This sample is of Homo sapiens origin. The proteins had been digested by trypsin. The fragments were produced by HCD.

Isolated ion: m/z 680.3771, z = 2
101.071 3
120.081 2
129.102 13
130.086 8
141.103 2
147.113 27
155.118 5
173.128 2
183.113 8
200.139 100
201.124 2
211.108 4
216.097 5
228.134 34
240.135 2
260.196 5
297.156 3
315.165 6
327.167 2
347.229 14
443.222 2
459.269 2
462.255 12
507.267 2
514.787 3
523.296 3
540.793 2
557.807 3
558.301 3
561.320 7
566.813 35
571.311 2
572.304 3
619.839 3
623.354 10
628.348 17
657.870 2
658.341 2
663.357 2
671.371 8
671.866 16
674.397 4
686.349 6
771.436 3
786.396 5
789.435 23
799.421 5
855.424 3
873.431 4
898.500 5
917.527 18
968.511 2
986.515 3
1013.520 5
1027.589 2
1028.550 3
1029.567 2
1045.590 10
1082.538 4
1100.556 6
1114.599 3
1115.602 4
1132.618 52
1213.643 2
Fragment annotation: {"y1": 147.113, "y2": 260.196, "y3": 347.229, "y4": 462.255, "y5": 561.320, "y6": 674.397, "y7": 789.435, "y8": 917.527, "y8(2+)": 459.269, "y9": 1045.590, "y9(2+)": 523.296, "y10": 1132.618, "y10(2+)": 566.813, "y11(2+)": 623.354, "b2": 228.134, "b3": 315.165, "b4": 443.222, "b5": 571.311, "b6": 686.349, "b7": 799.421, "b8": 898.500, "b9": 1013.520, "b9(2+)": 507.267, "b10": 1100.556, "b11": 1213.643, "y1-18": 129.102, "y1-17": 130.086, "y9-18": 1027.589, "y9-17": 1028.550, "y9-17(2+)": 514.787, "y10-18": 1114.599, "y10-17": 1115.602, "y10-18(2+)": 557.807, "y10-17(2+)": 558.301, "b2-17": 211.108, "b3-18": 297.156, "b10-18": 1082.538, "a2": 200.139, "a7": 771.436, "p-18(2+)": 671.371, "p-17(2+)": 671.866, "internal-IS-28": 173.128, "internal-IS-18": 183.113, "internal-IS": 201.124, "internal-SQ": 216.097, "Q immonium": 101.071}
Leading candidate: NISQKDIVDSIK
Probability: 99%
Not ruled out: -
PTMs: none | Calculated monoisotopic mass: 1358.7405 Da | Mass error: -0.7 ppm | Matched intensity: 89% | Organism: Homo sapiens | Neutral mass: 1358.740 Da